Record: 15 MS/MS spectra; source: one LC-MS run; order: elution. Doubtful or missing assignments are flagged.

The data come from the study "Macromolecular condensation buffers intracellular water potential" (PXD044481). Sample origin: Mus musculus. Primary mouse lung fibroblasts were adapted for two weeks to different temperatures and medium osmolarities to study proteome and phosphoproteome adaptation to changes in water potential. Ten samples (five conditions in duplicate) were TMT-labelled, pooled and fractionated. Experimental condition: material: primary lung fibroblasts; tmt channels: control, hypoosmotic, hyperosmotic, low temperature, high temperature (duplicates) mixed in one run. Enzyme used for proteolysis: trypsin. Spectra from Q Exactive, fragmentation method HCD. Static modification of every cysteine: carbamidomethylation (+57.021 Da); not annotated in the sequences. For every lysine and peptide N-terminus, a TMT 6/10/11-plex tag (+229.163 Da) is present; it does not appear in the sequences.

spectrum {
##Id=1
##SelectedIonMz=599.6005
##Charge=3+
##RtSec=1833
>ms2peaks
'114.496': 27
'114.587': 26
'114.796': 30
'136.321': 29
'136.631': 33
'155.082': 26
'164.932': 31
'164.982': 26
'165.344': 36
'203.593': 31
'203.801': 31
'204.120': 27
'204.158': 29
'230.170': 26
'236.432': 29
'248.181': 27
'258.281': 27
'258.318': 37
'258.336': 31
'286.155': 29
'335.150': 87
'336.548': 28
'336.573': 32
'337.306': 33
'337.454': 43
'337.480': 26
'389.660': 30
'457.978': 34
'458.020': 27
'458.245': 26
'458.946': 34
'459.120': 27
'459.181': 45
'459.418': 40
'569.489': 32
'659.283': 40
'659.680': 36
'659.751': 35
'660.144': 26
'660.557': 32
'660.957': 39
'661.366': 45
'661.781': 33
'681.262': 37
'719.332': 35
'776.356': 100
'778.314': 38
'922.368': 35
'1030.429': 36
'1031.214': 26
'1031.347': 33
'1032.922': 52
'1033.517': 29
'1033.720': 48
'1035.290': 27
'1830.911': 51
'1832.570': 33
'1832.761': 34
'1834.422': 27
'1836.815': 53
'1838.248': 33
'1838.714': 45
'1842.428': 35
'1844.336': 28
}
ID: SAGCGGGVSGPGSSDCR
ID confidence: 90%
Modified residues: only the fixed ones; Theoretical neutral mass: 1795.7780 Da; Bond coverage: 6 of 16; Order taken from the database: S1-G6, S9-G10, G12-D15, C16-R17
Annotated peaks: intact tag 230.170, y2+ 335.150, y7++ 389.660, y6+ 681.262, b6+ 719.332, b7+ 776.356, y7+ 778.314, y9+ 922.368

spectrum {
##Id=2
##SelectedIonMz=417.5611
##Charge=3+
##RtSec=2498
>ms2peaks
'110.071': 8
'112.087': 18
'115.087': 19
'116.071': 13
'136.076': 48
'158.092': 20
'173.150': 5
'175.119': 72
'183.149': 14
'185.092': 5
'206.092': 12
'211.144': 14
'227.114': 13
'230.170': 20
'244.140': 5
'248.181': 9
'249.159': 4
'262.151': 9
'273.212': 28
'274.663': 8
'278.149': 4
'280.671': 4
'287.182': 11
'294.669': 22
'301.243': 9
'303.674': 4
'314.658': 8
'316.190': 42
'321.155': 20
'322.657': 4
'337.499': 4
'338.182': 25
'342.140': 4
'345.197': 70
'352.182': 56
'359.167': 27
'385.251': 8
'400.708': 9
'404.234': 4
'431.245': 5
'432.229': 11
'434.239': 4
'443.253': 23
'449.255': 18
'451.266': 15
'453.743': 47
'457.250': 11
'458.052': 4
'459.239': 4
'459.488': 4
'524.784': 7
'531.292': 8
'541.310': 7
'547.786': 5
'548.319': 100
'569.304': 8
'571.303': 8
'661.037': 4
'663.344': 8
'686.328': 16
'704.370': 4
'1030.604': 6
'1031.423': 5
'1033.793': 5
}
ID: DSRDPLYR
ID confidence: 99%
Modified residues: only the fixed ones; Theoretical neutral mass: 1249.6618 Da; Bond coverage: 7 of 7; Order taken from the database: none
Annotated peaks: immonium R-NH3 112.087, immonium Y 136.076, y1-NH3+ 158.092, y1+ 175.119, int. PL-CO 183.149, int. PL 211.144, intact tag 230.170, int. SR 244.140, y4++ 274.663, b3++ 294.669, y2-NH3+ 321.155, y2+ 338.182, b1+ 345.197, b4++ 352.182, int. SRD 359.167, b5++ 400.708, a2+ 404.234, b2+ 432.229, y3-NH3+ 434.239, y3+ 451.266, y7++ 453.743, b6++ 457.250, y4-NH3+ 531.292, y4+ 548.319, b3-NH3+ 571.303, y5+ 663.344, b4-NH3+ 686.328

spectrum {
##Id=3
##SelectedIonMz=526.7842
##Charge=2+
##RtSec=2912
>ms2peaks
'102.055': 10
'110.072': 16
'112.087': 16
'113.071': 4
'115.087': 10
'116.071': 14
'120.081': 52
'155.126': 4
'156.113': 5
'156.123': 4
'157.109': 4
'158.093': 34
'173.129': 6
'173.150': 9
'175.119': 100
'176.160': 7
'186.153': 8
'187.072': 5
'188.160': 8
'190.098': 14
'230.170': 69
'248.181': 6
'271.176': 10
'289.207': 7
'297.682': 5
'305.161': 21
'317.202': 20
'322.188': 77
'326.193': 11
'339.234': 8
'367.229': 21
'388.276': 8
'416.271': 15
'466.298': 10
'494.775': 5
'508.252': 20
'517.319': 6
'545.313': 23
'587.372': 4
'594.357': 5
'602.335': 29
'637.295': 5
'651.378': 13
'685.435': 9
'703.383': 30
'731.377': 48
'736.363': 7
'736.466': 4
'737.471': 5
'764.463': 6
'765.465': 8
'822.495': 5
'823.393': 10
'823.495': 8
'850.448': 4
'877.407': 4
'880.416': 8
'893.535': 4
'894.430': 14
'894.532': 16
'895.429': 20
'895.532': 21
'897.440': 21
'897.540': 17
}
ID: SVEGEFR
ID confidence: 99%
Modified residues: only the fixed ones; Theoretical neutral mass: 1051.5501 Da; Bond coverage: 6 of 6; Order taken from the database: none
Annotated peaks: immonium E 102.055, immonium R-NH3 112.087, immonium F 120.081, y1-H2O+ 157.109, y1-NH3+ 158.093, y1+ 175.119, int. EG 187.072, intact tag 230.170, a1+ 289.207, y2-NH3+ 305.161, b1+ 317.202, y2+ 322.188, a2+ 388.276, b2+ 416.271, y4+ 508.252, a3+ 517.319, b3+ 545.313, b4+ 602.335, y5+ 637.295, a5+ 703.383, b5+ 731.377, y6+ 736.363
Probable co-eluting peptide: HVQGILR [z=2] - b2+ 466.298, b3+ 594.357, b4+ 651.378, y6+ 685.435, b5+ 764.463

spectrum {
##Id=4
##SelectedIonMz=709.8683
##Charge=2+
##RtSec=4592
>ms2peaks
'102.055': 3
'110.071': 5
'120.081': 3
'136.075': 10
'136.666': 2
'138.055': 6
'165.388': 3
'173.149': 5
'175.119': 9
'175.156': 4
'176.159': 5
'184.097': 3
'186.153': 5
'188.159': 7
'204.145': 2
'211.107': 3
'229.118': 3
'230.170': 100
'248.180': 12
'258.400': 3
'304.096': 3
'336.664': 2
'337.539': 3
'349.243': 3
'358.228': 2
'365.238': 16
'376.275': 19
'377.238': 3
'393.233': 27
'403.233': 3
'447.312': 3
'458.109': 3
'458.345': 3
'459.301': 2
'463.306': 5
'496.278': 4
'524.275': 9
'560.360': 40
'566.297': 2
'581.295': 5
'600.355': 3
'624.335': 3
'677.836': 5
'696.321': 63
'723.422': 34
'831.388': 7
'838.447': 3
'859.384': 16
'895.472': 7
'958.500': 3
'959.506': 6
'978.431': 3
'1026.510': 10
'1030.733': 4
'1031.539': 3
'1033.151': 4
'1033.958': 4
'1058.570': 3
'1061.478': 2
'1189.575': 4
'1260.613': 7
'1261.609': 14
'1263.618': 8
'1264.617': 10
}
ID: YMGDYPSK
ID confidence: 90%
Modified residues: only the fixed ones; Theoretical neutral mass: 1417.7317 Da; Bond coverage: 7 of 7; Order taken from the database: none
Annotated peaks: immonium Y 136.075, intact tag 230.170, int. MGD 304.096, a1+ 365.238, y1+ 376.275, b1+ 393.233, y2+ 463.306, a2+ 496.278, b2+ 524.275, y3+ 560.360, b3+ 581.295, b4+ 696.321, y4+ 723.422, a5+ 831.388, y5+ 838.447, b5+ 859.384, y6+ 895.472, y7+ 1026.510

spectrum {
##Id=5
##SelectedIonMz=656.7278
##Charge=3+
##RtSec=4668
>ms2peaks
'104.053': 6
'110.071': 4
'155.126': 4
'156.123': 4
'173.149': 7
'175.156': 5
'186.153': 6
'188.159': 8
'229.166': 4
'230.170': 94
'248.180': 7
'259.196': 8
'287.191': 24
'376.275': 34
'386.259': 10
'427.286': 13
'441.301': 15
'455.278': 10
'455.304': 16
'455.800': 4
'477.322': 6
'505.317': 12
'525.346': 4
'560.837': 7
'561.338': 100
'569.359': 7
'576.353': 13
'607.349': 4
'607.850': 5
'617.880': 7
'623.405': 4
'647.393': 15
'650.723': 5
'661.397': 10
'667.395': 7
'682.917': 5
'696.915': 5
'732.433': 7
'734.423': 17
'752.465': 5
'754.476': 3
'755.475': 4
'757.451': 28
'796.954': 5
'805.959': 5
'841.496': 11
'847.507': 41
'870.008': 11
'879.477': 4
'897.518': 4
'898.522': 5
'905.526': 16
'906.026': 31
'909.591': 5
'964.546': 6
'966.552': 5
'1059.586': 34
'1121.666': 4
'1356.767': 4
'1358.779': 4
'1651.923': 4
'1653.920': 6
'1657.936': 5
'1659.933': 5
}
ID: GPAPKPDLSAAEK
ID confidence: 99%
Modified residues: only the fixed ones; Theoretical neutral mass: 1967.1660 Da; Bond coverage: 9 of 12; Order taken from the database: P2-A3, P4-K5, P6-D7
Annotated peaks: intact tag 230.170, a1+ 259.196, b1+ 287.191, y1+ 376.275, a3+ 427.286, b3+ 455.278, y2+ 505.317, b7++ 561.338, y3+ 576.353, b8++ 617.880, int. PAPK 623.405, y4+ 647.393, precursor-H2O+++ 650.723, b9++ 661.397, int. PKPD 667.395, b10++ 696.915, b11++ 732.433, y5+ 734.423, y10++ 757.451, b12++ 796.954, y12++ 841.496, y6+ 847.507, b5+ 909.591, y8+ 1059.586, b7+ 1121.666

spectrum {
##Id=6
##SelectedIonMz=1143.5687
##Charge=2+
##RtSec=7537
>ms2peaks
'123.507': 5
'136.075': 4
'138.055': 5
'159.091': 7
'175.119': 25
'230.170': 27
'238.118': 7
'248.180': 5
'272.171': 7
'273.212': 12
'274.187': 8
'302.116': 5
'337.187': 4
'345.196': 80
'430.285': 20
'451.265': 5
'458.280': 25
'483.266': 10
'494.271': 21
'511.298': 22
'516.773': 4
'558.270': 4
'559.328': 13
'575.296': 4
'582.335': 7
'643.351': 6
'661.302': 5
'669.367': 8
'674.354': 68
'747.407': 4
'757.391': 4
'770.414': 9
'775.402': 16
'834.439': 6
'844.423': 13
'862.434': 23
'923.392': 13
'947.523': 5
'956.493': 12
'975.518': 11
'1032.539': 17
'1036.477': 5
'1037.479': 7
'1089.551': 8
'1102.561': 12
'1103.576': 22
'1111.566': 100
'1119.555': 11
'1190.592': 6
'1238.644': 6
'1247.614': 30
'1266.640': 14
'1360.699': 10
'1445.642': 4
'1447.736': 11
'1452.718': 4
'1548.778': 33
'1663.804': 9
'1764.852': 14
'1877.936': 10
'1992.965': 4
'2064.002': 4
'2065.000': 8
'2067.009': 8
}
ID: DITDTSIGAYWTSAPGM(ox)VR
ID confidence: 98%
Modified residues: oxidation on M17; Theoretical neutral mass: 2285.1201 Da; Bond coverage: 14 of 18; Order taken from the database: T12-A14, P15-M17
Annotated peaks: immonium Y 136.075, immonium W 159.091, y1+ 175.119, intact tag 230.170, y2+ 274.187, int. PGM(ox) 302.116, b1+ 345.196, a2+ 430.285, b2+ 458.280, y5-CH4SO+ 511.298, y5-NH3+ 558.270, b3+ 559.328, y5+ 575.296, y6-CH4SO+ 582.335, y7-CH4SO+ 669.367, b4+ 674.354, a5+ 747.407, b5-H2O+ 757.391, y8-CH4SO+ 770.414, b5+ 775.402, a6+ 834.439, b6-H2O+ 844.423, b6+ 862.434, a7+ 947.523, y9-CH4SO+ 956.493, b7+ 975.518, b8+ 1032.539, b9+ 1103.576, precursor-CH4SO++ 1111.566, y10-CH4SO+ 1119.555, y11-CH4SO+ 1190.592, a10+ 1238.644, y12-CH4SO+ 1247.614, b10+ 1266.640, y13-CH4SO+ 1360.699, y14-CH4SO+ 1447.736, b11+ 1452.718, y15-CH4SO+ 1548.778, y16-CH4SO+ 1663.804, y17-CH4SO+ 1764.852, y18-CH4SO+ 1877.936

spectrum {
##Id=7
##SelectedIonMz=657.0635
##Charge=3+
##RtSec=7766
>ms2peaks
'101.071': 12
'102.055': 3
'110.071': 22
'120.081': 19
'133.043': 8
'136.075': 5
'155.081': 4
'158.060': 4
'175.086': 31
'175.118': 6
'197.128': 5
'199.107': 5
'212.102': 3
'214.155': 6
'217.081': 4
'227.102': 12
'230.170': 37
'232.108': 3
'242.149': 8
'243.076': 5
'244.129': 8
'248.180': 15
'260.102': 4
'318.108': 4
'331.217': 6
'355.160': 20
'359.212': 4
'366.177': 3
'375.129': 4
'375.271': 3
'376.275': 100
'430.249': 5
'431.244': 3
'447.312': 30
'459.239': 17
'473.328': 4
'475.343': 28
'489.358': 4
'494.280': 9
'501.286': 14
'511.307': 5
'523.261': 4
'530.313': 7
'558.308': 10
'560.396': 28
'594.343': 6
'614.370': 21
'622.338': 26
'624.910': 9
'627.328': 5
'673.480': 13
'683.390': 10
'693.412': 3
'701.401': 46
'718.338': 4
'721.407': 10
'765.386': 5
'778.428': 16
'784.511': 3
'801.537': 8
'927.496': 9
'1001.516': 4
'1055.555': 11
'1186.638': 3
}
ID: EAALSPEQIQILAK
ID confidence: 99%
Modified residues: only the fixed ones; Theoretical neutral mass: 1968.1661 Da; Bond coverage: 12 of 13; Order taken from the database: P6-E7
Annotated peaks: immonium Q 101.071, immonium E 102.055, int. PE-CO 199.107, int. QI-CO 214.155, int. PE 227.102, intact tag 230.170, int. QI 242.149, a1+ 331.217, int. PEQ 355.160, b1+ 359.212, y1+ 376.275, b2+ 430.249, y2+ 447.312, b3+ 501.286, y3+ 560.396, b4+ 614.370, y4+ 673.480, b5-H2O+ 683.390, b5+ 701.401, y5-NH3+ 784.511, y5+ 801.537, b7+ 927.496, b8+ 1055.555
Probable co-eluting peptide: DNVCSPGGATIHALHVLESGGFR [z=4] - y1+ 175.118, b2+ 459.239, y5+ 523.261, b3+ 558.308, b4+ 718.338, y7+ 765.386, y9+ 1001.516

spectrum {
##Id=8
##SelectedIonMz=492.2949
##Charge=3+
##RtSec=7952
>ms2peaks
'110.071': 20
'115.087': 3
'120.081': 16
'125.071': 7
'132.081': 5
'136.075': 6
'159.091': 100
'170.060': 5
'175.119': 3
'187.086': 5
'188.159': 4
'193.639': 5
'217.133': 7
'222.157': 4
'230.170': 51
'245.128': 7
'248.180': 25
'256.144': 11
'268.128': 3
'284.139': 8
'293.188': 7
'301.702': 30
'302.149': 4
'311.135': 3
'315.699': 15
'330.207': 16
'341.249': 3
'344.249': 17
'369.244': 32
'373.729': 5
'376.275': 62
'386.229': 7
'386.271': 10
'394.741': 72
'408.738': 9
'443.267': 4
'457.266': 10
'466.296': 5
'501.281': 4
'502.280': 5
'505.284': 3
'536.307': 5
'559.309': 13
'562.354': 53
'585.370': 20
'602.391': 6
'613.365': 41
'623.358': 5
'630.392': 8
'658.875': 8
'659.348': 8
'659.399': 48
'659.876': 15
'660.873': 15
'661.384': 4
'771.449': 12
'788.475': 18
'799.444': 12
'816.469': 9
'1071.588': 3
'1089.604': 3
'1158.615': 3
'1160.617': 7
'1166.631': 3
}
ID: RPFWPWK
ID confidence: 99%
Modified residues: only the fixed ones; Theoretical neutral mass: 1473.8651 Da; Bond coverage: 5 of 6; Order taken from the database: P2-F3
Annotated peaks: immonium F 120.081, immonium W 159.091, b1++ 193.639, int. PF-CO 217.133, intact tag 230.170, int. PF 245.128, int. WP-CO 256.144, int. WP 284.139, b3++ 315.699, y3++ 330.207, y1+ 376.275, b1+ 386.271, b4++ 408.738, b5++ 457.266, b2-NH3+ 466.296, y2+ 562.354, a3+ 602.391, b3-NH3+ 613.365, b3+ 630.392, a4+ 788.475, b4-NH3+ 799.444, b4+ 816.469, y6+ 1089.604

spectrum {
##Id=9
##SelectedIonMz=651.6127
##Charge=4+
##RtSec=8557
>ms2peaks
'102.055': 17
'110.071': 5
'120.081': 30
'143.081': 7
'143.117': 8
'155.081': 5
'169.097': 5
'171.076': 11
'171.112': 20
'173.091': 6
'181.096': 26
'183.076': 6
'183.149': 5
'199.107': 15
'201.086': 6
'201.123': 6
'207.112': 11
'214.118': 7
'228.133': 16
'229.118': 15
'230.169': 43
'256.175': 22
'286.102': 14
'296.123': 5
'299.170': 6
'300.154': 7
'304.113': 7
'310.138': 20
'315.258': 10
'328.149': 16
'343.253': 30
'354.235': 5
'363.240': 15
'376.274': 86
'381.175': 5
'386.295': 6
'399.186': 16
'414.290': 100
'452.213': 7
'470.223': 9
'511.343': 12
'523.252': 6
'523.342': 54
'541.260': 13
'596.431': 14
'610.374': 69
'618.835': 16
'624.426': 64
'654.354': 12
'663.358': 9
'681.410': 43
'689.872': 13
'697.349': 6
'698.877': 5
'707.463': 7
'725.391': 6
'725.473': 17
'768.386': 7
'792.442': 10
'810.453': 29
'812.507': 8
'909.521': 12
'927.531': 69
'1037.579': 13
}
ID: LAPITSDPTEAAAVGAVEASFK
ID confidence: 99%
Modified residues: only the fixed ones; Theoretical neutral mass: 2602.4260 Da; Bond coverage: 14 of 21; Order taken from the database: P8-V14, G15-A16
Annotated peaks: immonium E 102.055, immonium F 120.081, int. AA 143.081, int. AV-CO 143.117, int. AP 169.097, int. AV 171.112, int. EA-CO 173.091, int. PT-H2O 181.096, int. EA-H2O 183.076, int. PT 199.107, int. EA 201.086, int. VE-CO 201.123, int. AAA 214.118, int. AVG 228.133, int. VE 229.118, intact tag 230.169, int. TSD-H2O 286.102, int. AAVG 299.170, int. AVE 300.154, int. TSD 304.113, int. PTE-H2O 310.138, a1+ 315.258, int. PTE 328.149, b1+ 343.253, y1+ 376.274, a2+ 386.295, int. PTEA 399.186, b2+ 414.290, int. PTEAA 470.223, b3+ 511.343, y2+ 523.342, int. PTEAAA 541.260, a4+ 596.431, y3+ 610.374, b4+ 624.426, y4+ 681.410, b5-H2O+ 707.463, b5+ 725.473, y5-H2O+ 792.442, y5+ 810.453, b6+ 812.507, y6+ 909.521, b7+ 927.531, y8+ 1037.579

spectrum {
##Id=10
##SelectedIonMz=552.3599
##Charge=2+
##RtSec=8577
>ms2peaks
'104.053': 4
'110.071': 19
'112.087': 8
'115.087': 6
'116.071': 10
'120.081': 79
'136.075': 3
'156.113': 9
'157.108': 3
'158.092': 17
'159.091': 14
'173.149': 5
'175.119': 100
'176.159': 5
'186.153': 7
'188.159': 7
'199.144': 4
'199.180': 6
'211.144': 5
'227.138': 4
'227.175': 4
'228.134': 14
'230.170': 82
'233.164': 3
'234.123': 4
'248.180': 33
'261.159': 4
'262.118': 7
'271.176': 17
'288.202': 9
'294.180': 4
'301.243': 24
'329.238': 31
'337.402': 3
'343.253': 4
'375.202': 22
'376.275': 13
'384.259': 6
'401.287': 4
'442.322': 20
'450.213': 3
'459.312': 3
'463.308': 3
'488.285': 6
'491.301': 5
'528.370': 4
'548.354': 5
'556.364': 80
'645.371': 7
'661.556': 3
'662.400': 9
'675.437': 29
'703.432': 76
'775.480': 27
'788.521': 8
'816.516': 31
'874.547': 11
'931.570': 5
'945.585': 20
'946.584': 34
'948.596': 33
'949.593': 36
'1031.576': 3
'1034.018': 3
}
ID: VLNFLIR
ID confidence: 50%
Other contenders: VLNFLLR, 50%
Annotated peaks (first sequence): immonium R-NH3 112.087, immonium F 120.081, y1-H2O+ 157.108, y1-NH3+ 158.092, y1+ 175.119, int. LI-CO 199.180, int. LI 227.175, int. LN 228.134, intact tag 230.170, int. FL-CO 233.164, int. NF-CO 234.123, int. FL 261.159, int. NF 262.118, y2-NH3+ 271.176, y2+ 288.202, a1+ 301.243, b1+ 329.238, int. LNF 375.202, y3-NH3+ 384.259, y3+ 401.287, b2+ 442.322, int. LNFL 488.285, a3+ 528.370, y4+ 548.354, b3+ 556.364, y5-NH3+ 645.371, y5+ 662.400, a4+ 675.437, b4+ 703.432, y6+ 775.480, a5+ 788.521, b5+ 816.516

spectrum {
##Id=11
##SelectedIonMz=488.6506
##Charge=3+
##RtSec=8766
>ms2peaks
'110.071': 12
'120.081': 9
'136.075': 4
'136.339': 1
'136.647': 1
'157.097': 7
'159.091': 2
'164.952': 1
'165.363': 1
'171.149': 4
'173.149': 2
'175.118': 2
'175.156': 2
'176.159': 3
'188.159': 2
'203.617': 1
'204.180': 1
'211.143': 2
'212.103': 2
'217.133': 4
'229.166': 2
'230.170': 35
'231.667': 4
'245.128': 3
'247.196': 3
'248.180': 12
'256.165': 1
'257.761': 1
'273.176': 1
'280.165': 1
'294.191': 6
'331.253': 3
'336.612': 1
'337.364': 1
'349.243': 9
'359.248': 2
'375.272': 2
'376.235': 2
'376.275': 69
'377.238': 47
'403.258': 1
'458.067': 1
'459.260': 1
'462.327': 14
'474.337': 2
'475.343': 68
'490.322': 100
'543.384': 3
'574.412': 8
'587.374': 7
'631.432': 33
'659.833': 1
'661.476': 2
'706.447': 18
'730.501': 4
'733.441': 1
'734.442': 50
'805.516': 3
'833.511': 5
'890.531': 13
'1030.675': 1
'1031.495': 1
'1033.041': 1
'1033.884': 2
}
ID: FIPFVGVVK
ID confidence: 99%
Modified residues: only the fixed ones; Theoretical neutral mass: 1462.9318 Da; Bond coverage: 8 of 8; Order taken from the database: none
Annotated peaks: immonium F 120.081, int. VG 157.097, int. IP 211.143, int. PF-CO 217.133, intact tag 230.170, int. PF 245.128, int. VGV 256.165, a1+ 349.243, y1-NH3+ 359.248, y1+ 376.275, b1+ 377.238, a2+ 462.327, y2+ 475.343, b2+ 490.322, y3+ 574.412, b3+ 587.374, y4+ 631.432, a4+ 706.447, y5+ 730.501, b4+ 734.442, a5+ 805.516, b5+ 833.511, b6+ 890.531

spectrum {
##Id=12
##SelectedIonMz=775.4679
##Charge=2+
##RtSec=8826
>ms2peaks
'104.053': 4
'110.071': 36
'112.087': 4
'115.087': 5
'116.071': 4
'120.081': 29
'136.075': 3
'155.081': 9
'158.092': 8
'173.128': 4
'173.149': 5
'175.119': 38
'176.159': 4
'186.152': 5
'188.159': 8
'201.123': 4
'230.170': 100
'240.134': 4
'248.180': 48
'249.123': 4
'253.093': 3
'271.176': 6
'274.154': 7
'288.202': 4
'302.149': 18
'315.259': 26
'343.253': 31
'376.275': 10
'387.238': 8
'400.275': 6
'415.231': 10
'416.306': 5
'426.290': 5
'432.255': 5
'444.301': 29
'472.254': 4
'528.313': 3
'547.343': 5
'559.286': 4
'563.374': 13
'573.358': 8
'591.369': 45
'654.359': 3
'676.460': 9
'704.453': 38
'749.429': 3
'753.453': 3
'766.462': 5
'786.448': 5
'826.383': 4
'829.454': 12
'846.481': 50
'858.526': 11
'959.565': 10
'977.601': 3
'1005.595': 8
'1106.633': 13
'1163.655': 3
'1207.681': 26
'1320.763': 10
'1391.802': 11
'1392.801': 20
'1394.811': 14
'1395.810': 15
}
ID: LTFIPGFIGSLR
ID confidence: 99%
Modified residues: only the fixed ones; Theoretical neutral mass: 1548.9231 Da; Bond coverage: 10 of 11; Order taken from the database: G9-S10
Annotated peaks: immonium R-NH3 112.087, immonium F 120.081, int. PG 155.081, y1-NH3+ 158.092, int. SL-CO 173.128, y1+ 175.119, int. SL 201.123, intact tag 230.170, int. TF 249.123, y2-NH3+ 271.176, y2+ 288.202, int. PGF 302.149, a1+ 315.259, b1+ 343.253, y4-NH3+ 415.231, a2+ 416.306, b2-H2O+ 426.290, y4+ 432.255, b2+ 444.301, int. PGFIG 472.254, y5-NH3+ 528.313, int. PGFIGS 559.286, a3+ 563.374, b3-H2O+ 573.358, b3+ 591.369, a4+ 676.460, b4+ 704.453, y7+ 749.429, precursor-H2O++ 766.462, y8-NH3+ 829.454, y8+ 846.481, b6+ 858.526, y9+ 959.565, a7+ 977.601, b7+ 1005.595, y10+ 1106.633, y11+ 1207.681

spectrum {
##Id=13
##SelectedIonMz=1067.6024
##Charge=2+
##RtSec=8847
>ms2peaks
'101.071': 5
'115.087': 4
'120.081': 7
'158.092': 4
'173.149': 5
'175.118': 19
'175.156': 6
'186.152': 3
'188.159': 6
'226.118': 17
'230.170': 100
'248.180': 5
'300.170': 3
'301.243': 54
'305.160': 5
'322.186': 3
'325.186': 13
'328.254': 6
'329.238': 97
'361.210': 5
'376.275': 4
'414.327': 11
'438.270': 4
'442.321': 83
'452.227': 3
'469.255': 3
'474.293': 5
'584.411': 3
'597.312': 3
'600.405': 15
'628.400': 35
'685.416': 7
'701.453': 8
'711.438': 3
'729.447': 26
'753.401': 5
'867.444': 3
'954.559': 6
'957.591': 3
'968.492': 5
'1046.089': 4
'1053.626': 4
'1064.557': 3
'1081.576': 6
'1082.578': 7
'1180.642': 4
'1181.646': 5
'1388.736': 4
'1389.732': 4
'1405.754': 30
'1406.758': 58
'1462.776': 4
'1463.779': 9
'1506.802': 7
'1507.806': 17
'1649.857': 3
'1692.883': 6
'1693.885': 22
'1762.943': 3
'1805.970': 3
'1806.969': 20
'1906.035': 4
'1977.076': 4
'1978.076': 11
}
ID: VLWTPQVLTNGVQFFR
ID confidence: 99%
Modified residues: only the fixed ones; Theoretical neutral mass: 2133.1938 Da; Bond coverage: 13 of 15; Order taken from the database: P5-Q6, G11-V12
Annotated peaks: immonium Q 101.071, immonium F 120.081, y1-NH3+ 158.092, y1+ 175.118, int. PQ 226.118, intact tag 230.170, int. LW 300.170, a1+ 301.243, y2-NH3+ 305.160, y2+ 322.186, int. PQV 325.186, b1+ 329.238, a2+ 414.327, int. PQVL 438.270, b2+ 442.321, y3-NH3+ 452.227, y3+ 469.255, y4+ 597.312, a3+ 600.405, b3+ 628.400, a4+ 701.453, b4-H2O+ 711.438, b4+ 729.447, y6+ 753.401, y7+ 867.444, b6+ 954.559, y8+ 968.492, b7+ 1053.626, y9-NH3+ 1064.557, y9+ 1081.576, y9+ 13C 1082.578, y10+ 1180.642, y10+ 13C 1181.646, y12-NH3+ 1388.736, y12-NH3+ 13C 1389.732, y12+ 1405.754, y13+ 1506.802, y14+ 1692.883, y15+ 1805.970

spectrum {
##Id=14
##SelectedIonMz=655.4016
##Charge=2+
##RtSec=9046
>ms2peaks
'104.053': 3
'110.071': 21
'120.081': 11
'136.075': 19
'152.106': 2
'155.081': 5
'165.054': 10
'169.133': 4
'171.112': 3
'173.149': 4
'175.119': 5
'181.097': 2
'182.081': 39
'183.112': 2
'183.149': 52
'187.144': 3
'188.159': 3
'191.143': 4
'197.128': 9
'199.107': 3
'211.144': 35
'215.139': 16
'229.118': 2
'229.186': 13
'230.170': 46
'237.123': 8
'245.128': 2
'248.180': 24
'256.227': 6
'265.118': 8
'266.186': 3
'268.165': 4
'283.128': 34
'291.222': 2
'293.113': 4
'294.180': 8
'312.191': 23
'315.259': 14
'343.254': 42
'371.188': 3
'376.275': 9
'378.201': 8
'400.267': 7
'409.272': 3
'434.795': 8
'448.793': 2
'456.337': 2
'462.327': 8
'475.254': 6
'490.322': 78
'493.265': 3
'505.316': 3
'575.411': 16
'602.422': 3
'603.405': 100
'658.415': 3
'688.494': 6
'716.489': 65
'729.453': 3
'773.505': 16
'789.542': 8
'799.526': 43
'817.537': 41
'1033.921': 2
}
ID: LFILTPLTY
ID confidence: 99%
Modified residues: only the fixed ones; Theoretical neutral mass: 1308.7896 Da; Bond coverage: 7 of 8; Order taken from the database: P6-L7
Annotated peaks: immonium F 120.081, immonium Y 136.075, int. TP-CO 171.112, int. TP-H2O 181.097, y1+ 182.081, int. PL-CO 183.149, int. LT-CO 187.144, int. LT-H2O 197.128, int. TP 199.107, int. PL 211.144, int. LT 215.139, intact tag 230.170, y2-H2O+ 265.118, y2+ 283.128, int. LTP-H2O 294.180, int. LTP 312.191, a1+ 315.259, b1+ 343.254, y3-H2O+ 378.201, a2+ 462.327, y4-H2O+ 475.254, b2+ 490.322, y4+ 493.265, a3+ 575.411, b3+ 603.405, a4+ 688.494, b4+ 716.489, a5+ 789.542, b5-H2O+ 799.526, b5+ 817.537

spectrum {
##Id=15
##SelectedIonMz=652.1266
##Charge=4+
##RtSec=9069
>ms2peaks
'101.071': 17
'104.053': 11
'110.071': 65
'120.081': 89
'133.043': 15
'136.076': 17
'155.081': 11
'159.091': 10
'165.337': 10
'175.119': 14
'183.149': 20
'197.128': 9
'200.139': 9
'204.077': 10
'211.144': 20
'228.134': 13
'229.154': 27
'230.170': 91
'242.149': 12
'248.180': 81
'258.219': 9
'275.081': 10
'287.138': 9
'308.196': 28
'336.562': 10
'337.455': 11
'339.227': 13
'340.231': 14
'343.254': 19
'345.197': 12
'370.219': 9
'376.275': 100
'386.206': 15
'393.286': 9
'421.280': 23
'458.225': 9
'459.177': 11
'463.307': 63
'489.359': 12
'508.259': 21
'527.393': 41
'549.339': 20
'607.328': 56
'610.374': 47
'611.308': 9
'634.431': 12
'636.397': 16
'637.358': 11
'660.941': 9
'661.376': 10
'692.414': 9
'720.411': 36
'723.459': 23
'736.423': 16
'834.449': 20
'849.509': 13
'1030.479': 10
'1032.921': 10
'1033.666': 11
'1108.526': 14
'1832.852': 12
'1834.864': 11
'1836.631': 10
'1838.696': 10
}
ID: DYVLNCNILPPLLQLFSK
ID confidence: 99%
Modified residues: only the fixed ones; Theoretical neutral mass: 2604.4755 Da; Bond coverage: 11 of 17; Order taken from the database: C6-N7, P10-Q14
Annotated peaks: immonium Q 101.071, immonium F 120.081, immonium C(cam) 133.043, immonium Y 136.076, intact tag 230.170, int. LPP 308.196, b1+ 345.197, y1+ 376.275, int. ILPP 421.280, y2+ 463.307, b2+ 508.259, int. PPLLQ 549.339, b3+ 607.328, y3+ 610.374, y9++ 636.397, a4+ 692.414, b4+ 720.411, y4+ 723.459, b5+ 834.449, b7+ 1108.526